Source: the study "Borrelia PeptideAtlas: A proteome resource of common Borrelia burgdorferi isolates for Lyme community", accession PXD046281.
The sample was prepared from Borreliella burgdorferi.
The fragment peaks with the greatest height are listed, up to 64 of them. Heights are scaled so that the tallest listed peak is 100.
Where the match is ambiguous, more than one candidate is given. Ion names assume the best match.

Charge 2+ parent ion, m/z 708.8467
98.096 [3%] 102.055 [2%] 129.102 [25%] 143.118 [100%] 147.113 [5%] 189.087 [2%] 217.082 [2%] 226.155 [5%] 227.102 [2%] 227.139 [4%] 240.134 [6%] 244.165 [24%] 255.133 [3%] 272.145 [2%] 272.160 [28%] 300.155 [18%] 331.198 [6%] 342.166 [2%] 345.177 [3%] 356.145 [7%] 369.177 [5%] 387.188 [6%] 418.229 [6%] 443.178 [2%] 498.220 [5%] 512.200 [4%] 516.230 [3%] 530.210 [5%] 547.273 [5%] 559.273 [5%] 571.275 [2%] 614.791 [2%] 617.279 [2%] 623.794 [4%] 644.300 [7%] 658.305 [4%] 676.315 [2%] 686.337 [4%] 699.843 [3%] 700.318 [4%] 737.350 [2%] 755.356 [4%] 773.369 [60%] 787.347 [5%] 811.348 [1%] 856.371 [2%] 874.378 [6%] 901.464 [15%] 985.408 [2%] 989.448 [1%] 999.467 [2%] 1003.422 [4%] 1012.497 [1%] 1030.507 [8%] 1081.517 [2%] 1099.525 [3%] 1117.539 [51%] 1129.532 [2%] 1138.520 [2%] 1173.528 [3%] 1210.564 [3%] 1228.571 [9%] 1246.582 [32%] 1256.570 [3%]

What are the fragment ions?
y9+ (1117.539), a2+ (272.160), b2+ (300.155), y7+ (901.464), y8+ (1030.507), b3+ (387.188), b3-H2O+ (369.177), y9++ (559.273), b6+ (787.347), b4-H2O+ (498.220), parent-NH3++ (700.318), y9-H2O+ (1099.525), parent-H2O++ (699.843), b4+ (516.230), int. KSE (345.177), b9+ (1138.520), imm E (102.055), y8-H2O+ (1012.497)

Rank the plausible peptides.
[Acetyl]-EKSEDRFGFFL (confident, 99%)

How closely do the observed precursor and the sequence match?
Theoretical m/z = 708.8433, thus error = +4.7 ppm.

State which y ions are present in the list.
y7, y8 and y9.

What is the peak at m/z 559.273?
Ion: y9++. m/z: 559.273. Corresponds to the last 9 residues (SEDRFGFFL), charge 2+.